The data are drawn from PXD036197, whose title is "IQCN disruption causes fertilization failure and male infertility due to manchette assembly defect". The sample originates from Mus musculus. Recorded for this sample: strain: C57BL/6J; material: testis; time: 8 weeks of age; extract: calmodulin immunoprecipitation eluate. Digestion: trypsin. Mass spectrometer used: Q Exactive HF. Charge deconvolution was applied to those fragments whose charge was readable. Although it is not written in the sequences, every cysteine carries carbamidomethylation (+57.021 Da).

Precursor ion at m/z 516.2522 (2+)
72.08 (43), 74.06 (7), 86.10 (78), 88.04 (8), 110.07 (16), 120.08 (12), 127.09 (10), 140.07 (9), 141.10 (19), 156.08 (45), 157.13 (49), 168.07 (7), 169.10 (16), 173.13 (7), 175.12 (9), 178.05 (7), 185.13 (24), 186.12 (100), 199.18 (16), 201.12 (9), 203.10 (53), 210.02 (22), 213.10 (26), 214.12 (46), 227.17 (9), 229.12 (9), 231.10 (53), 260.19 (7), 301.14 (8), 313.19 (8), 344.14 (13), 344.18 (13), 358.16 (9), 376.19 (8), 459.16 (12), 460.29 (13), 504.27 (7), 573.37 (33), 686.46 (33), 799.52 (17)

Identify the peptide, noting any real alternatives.
NVVFIDMGH
Probability: 99%

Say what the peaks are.
156.08 is y1; 213.10 is y2; 344.14 is y3; 459.16 is y4; 214.12 is b2; 313.19 is b3; 186.12 is a2; 201.12 is int(ID-28); 229.12 is int(ID); 376.19 is int(FID); 72.08 is imm. V; 86.10 is imm. L/I; 88.04 is imm. D; 110.07 is imm. H; 120.08 is imm. F

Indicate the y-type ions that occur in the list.
y1, y2, y3 and y4.